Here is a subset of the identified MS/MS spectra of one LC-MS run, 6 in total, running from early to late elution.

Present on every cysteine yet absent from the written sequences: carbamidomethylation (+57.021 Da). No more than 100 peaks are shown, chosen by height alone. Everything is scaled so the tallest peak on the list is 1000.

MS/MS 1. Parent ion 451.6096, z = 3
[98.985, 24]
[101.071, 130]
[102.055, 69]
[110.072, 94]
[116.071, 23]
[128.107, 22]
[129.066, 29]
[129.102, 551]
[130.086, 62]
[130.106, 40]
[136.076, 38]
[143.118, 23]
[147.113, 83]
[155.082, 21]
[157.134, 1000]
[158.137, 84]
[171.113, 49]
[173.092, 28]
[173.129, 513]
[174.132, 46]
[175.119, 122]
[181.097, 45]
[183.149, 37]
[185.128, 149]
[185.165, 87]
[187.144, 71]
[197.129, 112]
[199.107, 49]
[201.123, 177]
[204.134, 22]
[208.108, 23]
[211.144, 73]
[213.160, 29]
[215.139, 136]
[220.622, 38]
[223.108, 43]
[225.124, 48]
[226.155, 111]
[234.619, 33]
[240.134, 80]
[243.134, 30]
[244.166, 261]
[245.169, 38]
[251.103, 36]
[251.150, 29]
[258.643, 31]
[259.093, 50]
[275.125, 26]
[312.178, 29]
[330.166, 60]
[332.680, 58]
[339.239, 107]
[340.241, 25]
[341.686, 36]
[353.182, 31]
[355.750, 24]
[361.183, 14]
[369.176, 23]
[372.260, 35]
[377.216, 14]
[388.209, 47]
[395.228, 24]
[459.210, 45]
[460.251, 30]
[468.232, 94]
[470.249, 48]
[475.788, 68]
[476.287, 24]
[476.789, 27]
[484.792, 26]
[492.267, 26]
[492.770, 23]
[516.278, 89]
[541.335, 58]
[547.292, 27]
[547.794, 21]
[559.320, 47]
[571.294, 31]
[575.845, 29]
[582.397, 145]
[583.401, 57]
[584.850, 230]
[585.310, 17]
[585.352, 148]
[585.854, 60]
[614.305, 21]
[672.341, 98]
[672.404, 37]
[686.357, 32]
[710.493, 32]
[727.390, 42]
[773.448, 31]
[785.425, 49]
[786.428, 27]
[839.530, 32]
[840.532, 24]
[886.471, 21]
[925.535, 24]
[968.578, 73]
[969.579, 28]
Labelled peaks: y1 at 147.113, y2 at 244.166, y3 at 372.260, y5 at 582.397, y6 at 710.493, y6²⁺ at 355.750, y7 at 839.530, y8 at 968.578, y8²⁺ at 484.792, y9²⁺ at 541.335, y10²⁺ at 584.850, b2 at 185.128, y1-H2O at 129.102, y1-NH3 at 130.086, y2-H2O at 226.155, y8-H2O²⁺ at 475.788, y10-H2O²⁺ at 575.845, a2 at 157.134, int(SIE) at 330.166, int(KPL) at 339.239, int(SIEE) at 459.210, E immonium at 102.055, y1-H2O M+1 at 130.106, a2 M+1 at 158.137, y2 M+1 at 245.169, int(KPL) M+1 at 340.241, y8-H2O²⁺ M+1 at 476.287, y8-H2O²⁺ M+2 at 476.789, y5 M+1 at 583.401, y10²⁺ M+1 at 585.352, y10²⁺ M+2 at 585.854, y7 M+1 at 840.532, y8 M+1 at 969.579
Proposed sequence: AISIEEKPLKPK 99%
Probable second peptide in the scan: RSSHITIVVADR, charge 3, m/z 451.92; its peaks: y1 at 175.119, y3 at 361.183, y4 at 460.251, b4 at 468.232, y5 at 559.320, y6 at 672.404, y7 at 773.448

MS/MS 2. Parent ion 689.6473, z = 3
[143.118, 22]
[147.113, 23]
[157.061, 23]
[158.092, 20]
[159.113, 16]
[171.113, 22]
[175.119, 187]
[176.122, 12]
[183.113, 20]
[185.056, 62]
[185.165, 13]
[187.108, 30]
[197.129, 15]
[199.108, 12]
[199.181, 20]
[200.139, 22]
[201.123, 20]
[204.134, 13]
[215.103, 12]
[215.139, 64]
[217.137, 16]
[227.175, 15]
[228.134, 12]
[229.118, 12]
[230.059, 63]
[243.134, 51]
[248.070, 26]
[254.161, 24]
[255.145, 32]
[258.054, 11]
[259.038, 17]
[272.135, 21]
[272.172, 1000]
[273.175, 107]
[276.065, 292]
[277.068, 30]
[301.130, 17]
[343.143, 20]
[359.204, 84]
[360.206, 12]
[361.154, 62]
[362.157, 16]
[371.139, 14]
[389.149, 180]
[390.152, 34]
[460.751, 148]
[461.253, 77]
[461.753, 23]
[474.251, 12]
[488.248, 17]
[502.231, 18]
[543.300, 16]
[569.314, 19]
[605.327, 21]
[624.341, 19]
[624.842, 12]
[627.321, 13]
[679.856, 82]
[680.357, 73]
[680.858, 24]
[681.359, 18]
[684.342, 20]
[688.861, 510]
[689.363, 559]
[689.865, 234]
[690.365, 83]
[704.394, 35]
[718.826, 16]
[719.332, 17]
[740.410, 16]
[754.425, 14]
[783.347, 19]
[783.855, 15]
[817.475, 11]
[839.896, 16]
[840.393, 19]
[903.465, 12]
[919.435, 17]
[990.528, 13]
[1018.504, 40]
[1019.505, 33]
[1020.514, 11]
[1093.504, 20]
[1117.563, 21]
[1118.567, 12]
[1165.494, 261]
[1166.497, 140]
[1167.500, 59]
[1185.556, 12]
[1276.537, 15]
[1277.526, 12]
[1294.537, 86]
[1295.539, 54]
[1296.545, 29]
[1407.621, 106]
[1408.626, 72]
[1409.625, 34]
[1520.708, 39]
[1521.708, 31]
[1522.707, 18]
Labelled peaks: y1 at 175.119, y2 at 272.172, y4 at 543.300, y12²⁺ at 718.826, y13²⁺ at 783.347, y14²⁺ at 839.896, b2 at 276.065, b3 at 389.149, b4 at 502.231, y1-NH3 at 158.092, y2-H2O at 254.161, y2-NH3 at 255.145, b2-H2O at 258.054, b3-H2O at 371.139, a2 at 248.070, a3 at 361.154, int(PT-CO) at 171.113, int(PT) at 199.108, int(IL-CO) at 199.181, int(DI-CO) at 201.123, int(LE-CO) at 215.139, int(IL) at 227.175, int(DI) at 229.118, int(LE) at 243.134, int(DR) at 272.135, y1 M+1 at 176.122, y2 M+1 at 273.175, b2 M+1 at 277.068, a3 M+1 at 362.157, b3 M+1 at 390.152, y12²⁺ M+1 at 719.332, y13²⁺ M+1 at 783.855, y14²⁺ M+1 at 840.393
Proposed sequence: CDILEPTTMQGYDRDPR 90%

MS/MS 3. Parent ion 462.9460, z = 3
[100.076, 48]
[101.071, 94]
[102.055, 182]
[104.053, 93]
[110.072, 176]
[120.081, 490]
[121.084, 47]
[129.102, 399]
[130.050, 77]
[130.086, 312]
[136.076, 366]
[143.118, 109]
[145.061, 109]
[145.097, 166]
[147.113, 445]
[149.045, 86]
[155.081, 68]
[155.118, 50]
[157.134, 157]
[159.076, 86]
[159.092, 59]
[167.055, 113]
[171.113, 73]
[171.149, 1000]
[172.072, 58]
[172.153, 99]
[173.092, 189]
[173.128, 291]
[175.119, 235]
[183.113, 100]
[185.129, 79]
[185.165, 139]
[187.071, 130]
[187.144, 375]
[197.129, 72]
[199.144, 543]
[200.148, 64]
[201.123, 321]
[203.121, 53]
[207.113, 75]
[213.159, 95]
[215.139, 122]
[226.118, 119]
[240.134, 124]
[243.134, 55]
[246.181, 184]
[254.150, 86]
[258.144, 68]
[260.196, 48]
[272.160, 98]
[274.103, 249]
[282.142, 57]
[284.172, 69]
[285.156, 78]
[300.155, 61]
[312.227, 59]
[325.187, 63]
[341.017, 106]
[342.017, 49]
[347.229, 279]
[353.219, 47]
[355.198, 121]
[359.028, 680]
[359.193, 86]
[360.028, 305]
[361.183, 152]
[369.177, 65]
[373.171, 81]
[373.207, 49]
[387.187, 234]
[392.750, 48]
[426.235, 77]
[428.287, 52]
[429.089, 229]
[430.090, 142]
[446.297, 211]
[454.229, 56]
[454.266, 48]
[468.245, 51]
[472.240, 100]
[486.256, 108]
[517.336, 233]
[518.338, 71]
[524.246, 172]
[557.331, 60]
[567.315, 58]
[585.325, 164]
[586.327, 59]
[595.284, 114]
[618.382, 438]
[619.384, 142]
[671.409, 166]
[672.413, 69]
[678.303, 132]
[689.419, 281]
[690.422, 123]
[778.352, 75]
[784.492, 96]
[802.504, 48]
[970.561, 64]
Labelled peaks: y1 at 147.113, y2 at 246.181, y3 at 347.229, y4 at 446.297, y5 at 517.336, y6 at 618.382, y7 at 689.419, y8 at 802.504, b2 at 199.144, b3 at 312.227, b6 at 585.325, y1-H2O at 129.102, y1-NH3 at 130.086, y4-H2O at 428.287, y4-NH3²⁺ at 215.139, y7-H2O at 671.409, y8-H2O at 784.492, y8-H2O²⁺ at 392.750, y10-H2O at 970.561, b6-H2O at 567.315, a2 at 171.149, a6 at 557.331, int(LSG-H2O) at 240.134, int(TAV-H2O) at 254.150, int(LSG) at 258.144, int(TAV) at 272.160, int(SGE) at 274.103, int(GEI) at 300.155, int(TAVT) at 373.207, int(LSGE) at 387.187, E immonium at 102.055, a2 M+1 at 172.153, b2 M+1 at 200.148, y5 M+1 at 518.338, b6 M+1 at 586.327, y6 M+1 at 619.384, y7-H2O M+1 at 672.413, y7 M+1 at 690.422
Proposed sequence: VVLSGEIATAVTVK 99%

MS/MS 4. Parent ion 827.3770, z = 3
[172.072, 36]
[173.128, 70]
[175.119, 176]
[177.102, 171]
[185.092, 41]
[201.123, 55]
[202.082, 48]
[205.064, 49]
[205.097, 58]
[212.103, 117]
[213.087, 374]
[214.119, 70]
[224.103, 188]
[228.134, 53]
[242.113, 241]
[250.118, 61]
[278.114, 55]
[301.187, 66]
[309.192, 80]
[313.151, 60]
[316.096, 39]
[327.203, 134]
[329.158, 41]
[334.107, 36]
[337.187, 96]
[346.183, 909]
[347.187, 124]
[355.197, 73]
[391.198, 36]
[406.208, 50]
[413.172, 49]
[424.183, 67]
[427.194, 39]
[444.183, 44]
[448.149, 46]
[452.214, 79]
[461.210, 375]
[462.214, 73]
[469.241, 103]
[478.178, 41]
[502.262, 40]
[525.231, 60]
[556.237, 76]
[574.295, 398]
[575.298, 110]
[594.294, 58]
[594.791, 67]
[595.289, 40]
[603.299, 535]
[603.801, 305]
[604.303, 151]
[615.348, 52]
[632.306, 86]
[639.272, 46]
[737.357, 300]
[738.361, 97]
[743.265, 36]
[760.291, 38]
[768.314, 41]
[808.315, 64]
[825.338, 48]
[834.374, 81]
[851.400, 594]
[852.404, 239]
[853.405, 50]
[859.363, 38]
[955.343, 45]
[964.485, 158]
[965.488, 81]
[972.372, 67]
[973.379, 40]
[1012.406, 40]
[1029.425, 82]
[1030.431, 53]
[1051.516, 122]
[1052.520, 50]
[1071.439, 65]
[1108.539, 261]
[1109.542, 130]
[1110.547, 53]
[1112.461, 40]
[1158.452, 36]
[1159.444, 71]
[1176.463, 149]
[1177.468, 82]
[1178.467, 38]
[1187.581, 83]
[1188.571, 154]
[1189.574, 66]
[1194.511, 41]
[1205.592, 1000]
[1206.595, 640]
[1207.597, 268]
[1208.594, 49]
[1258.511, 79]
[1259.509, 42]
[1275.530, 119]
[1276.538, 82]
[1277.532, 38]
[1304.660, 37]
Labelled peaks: y1 at 175.119, y3 at 346.183, y4 at 461.210, y5 at 574.295, y6 at 737.357, y7 at 851.400, y8 at 964.485, y9 at 1051.516, y10 at 1108.539, y11 at 1205.592, y11²⁺ at 603.299, y12 at 1304.660, b2 at 205.097, b10 at 1029.425, b11 at 1176.463, b12 at 1275.530, y3-NH3 at 329.158, y4-NH3 at 444.183, y7-NH3 at 834.374, y11-H2O at 1187.581, y11-NH3 at 1188.571, y11-H2O²⁺ at 594.294, y11-NH3²⁺ at 594.791, b10-NH3 at 1012.406, b11-CH4SO at 1112.461, b11-H2O at 1158.452, b11-NH3 at 1159.444, b12-NH3 at 1258.511, a2 at 177.102, int(GN) at 172.072, int(SI-CO) at 173.128, int(PD-CO) at 185.092, int(SI) at 201.123, int(GM(ox)) at 205.064, int(PN) at 212.103, int(PD) at 213.087, int(PGS-H2O) at 224.103, int(IN) at 228.134, int(PGS) at 242.113, int(NY-CO) at 250.118, int(NY) at 278.114, int(PNT) at 313.151, int(EGM(ox)-H2O) at 316.096, int(EGM(ox)) at 334.107, int(PGSI) at 355.197, int(INY) at 391.198, int(PDPN) at 424.183, int(PNTN) at 427.194, int(NEGM(ox)) at 448.149, int(PGSIN) at 469.241, int(PDPNT) at 525.231, int(PNTNE) at 556.237, int(PGSINY) at 632.306, int(PDPNTN) at 639.272, y3 M+1 at 347.187, y4 M+1 at 462.214, y5 M+1 at 575.298, y11-NH3²⁺ M+1 at 595.289, y11²⁺ M+1 at 603.801, y11²⁺ M+2 at 604.303, y6 M+1 at 738.361, y7 M+1 at 852.404, y7 M+2 at 853.405, y8 M+1 at 965.488, b10 M+1 at 1030.431, y9 M+1 at 1052.520, y10 M+1 at 1109.542, y10 M+2 at 1110.547, b11 M+1 at 1177.468, b11 M+2 at 1178.467, y11-NH3 M+1 at 1189.574, y11 M+1 at 1206.595, y11 M+2 at 1207.597, y11 M+3 at 1208.594, b12-NH3 M+1 at 1259.509, b12 M+1 at 1276.538, b12 M+2 at 1277.532
Proposed sequence: GFPDPNTNEGM(ox)VPGSINYIDGNR 99%

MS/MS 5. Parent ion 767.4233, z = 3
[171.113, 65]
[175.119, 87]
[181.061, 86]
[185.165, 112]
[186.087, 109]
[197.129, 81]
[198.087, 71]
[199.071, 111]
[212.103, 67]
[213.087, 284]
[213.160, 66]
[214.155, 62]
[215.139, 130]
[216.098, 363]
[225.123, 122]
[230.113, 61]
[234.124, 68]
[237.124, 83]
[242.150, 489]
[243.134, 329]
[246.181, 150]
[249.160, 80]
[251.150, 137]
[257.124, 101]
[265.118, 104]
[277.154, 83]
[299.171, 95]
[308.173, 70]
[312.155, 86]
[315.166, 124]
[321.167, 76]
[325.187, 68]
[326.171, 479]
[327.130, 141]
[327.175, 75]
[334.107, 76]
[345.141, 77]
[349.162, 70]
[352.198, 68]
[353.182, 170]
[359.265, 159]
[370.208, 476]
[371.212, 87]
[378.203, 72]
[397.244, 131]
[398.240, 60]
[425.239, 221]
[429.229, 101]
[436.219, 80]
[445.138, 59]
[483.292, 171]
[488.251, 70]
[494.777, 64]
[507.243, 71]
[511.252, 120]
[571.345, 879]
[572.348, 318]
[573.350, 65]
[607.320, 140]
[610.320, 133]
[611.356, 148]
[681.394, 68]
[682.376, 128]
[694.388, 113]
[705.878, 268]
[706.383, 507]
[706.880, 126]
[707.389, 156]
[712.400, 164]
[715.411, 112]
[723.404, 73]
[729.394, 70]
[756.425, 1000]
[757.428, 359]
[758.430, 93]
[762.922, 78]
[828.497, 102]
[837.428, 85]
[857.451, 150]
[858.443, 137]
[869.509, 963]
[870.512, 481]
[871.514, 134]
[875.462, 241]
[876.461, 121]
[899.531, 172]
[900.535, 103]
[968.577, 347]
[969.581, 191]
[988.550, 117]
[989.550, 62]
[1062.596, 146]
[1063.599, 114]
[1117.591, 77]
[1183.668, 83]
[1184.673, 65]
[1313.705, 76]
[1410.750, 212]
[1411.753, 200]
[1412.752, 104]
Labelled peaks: y2 at 246.181, y3 at 359.265, y5 at 571.345, y7 at 756.425, y8 at 869.509, y9 at 968.577, y11 at 1183.668, b2 at 242.150, b3 at 370.208, b4 at 483.292, b5 at 611.356, b6 at 712.400, b7 at 875.462, b8 at 988.550, b9 at 1117.591, y6-H2O at 681.394, y6-NH3 at 682.376, b2-NH3 at 225.123, b3-H2O at 352.198, b3-NH3 at 353.182, b6-H2O at 694.388, b7-H2O at 857.451, b7-NH3 at 858.443, a2 at 214.155, int(IG) at 171.113, int(VI-CO) at 185.165, int(GQ) at 186.087, int(SQ-H2O) at 198.087, int(QT-H2O) at 212.103, int(PD) at 213.087, int(VI) at 213.160, int(LE-CO) at 215.139, int(SQ) at 216.098, int(QT) at 230.113, int(TY-CO) at 237.124, int(LE) at 243.134, int(YL-CO) at 249.160, int(QQ) at 257.124, int(TY) at 265.118, int(YL) at 277.154, int(IGQ) at 299.171, int(SQV) at 315.166, int(PDL) at 326.171, int(ESQ-H2O) at 327.130, int(ESQ) at 345.141, int(TYL) at 378.203, int(QVIG) at 398.240, int(PDLV) at 425.239, int(TYLE) at 507.243, int(PDL) M+1 at 327.175, b3 M+1 at 371.212, y5 M+1 at 572.348, y5 M+2 at 573.350, y7 M+1 at 757.428, y7 M+2 at 758.430, y8 M+1 at 870.512, y8 M+2 at 871.514, b7 M+1 at 876.461, y9 M+1 at 969.581, b8 M+1 at 989.550, y11 M+1 at 1184.673
Proposed sequence: IQQLQTYLESQVIGQPDLVK 99%
Probable second peptide in the scan: IHGLADVMQGEM(ox)IELPGGHYALALNLER, charge 4, m/z 766.64; its peaks: y1 at 175.119, b2 at 251.150, b3 at 308.173, b6 at 607.320, y6 at 715.411, y7 at 828.497, b8 at 837.428, y8 at 899.531, y9 at 1062.596, y13 at 1410.750

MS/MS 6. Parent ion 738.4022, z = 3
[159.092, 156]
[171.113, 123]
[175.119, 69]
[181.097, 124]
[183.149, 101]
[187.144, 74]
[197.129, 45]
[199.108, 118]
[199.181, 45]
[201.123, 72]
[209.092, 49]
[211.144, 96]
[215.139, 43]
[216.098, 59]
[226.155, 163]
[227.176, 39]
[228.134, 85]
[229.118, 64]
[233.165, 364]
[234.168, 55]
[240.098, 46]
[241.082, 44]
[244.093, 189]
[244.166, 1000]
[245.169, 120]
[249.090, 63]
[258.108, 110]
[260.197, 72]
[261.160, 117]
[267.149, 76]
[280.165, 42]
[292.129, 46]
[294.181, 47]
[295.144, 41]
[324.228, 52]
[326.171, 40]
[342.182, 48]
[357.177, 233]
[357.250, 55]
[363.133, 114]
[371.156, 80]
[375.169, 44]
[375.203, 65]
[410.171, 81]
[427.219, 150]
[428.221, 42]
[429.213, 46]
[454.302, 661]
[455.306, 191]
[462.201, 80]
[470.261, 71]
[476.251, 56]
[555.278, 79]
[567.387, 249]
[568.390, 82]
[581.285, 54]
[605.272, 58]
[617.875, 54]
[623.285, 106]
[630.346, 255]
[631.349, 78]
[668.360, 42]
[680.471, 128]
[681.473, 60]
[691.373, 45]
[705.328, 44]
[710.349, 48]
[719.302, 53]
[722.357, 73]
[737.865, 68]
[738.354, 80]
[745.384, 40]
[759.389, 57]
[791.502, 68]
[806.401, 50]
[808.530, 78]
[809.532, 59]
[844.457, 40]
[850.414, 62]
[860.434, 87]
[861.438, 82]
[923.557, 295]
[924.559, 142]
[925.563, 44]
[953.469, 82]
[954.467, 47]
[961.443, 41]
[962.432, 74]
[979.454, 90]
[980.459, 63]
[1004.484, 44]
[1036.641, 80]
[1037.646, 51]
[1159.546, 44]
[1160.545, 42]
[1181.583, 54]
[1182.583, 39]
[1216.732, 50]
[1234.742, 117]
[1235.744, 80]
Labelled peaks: y2 at 244.166, y3 at 357.250, y4 at 454.302, y5 at 567.387, y6 at 680.471, y7 at 808.530, y8 at 923.557, y9 at 1036.641, y11 at 1234.742, y11²⁺ at 617.875, b2 at 261.160, b3 at 375.203, b4 at 476.251, b5 at 623.285, b6 at 722.357, b7 at 850.414, b8 at 979.454, y2-H2O at 226.155, y7-NH3 at 791.502, y11-H2O at 1216.732, b5-H2O at 605.272, b6-NH3 at 705.328, b8-H2O at 961.443, b8-NH3 at 962.432, b10-H2O at 1159.546, a2 at 233.165, int(PT-CO) at 171.113, int(PT-H2O) at 181.097, int(LP-CO) at 183.149, int(TI-CO) at 187.144, int(TI-H2O) at 197.129, int(PT) at 199.108, int(LL-CO) at 199.181, int(ID-CO) at 201.123, int(LP) at 211.144, int(TI) at 215.139, int(NT) at 216.098, int(LL) at 227.176, int(IN) at 228.134, int(ID) at 229.118, int(QE-H2O) at 240.098, int(DQ) at 244.093, int(TM(ox)) at 249.090, int(QE) at 258.108, int(LLP) at 324.228, int(VQE) at 357.177, int(NTM(ox)) at 363.133, int(M(ox)VQ) at 375.169, int(PTID) at 427.219, int(NTM(ox)V) at 462.201, int(IDQL) at 470.261, int(PTIDQ) at 555.278, int(PTIDQL) at 668.360, a2 M+1 at 234.168, y2 M+1 at 245.169, int(PTID) M+1 at 428.221, y4 M+1 at 455.306, y5 M+1 at 568.390, y6 M+1 at 681.473, y7 M+1 at 809.532, y8 M+1 at 924.559, y8 M+2 at 925.563, b8 M+1 at 980.459, y9 M+1 at 1037.646, b10-H2O M+1 at 1160.545, y11 M+1 at 1235.744
Proposed sequence: FINTM(ox)VQEPTIDQLLPLPK 99%

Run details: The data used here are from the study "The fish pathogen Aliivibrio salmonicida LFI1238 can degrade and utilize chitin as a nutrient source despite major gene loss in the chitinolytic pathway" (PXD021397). The sample was prepared from Aliivibrio salmonicida LFI1238. Experimental condition: strain: LFI1238; medium: minimal medium with 1% beta-chitin as sole carbon source; time: mid-exponential phase. Proteolysis: trypsin. Run on Q Exactive, fragmented with HCD.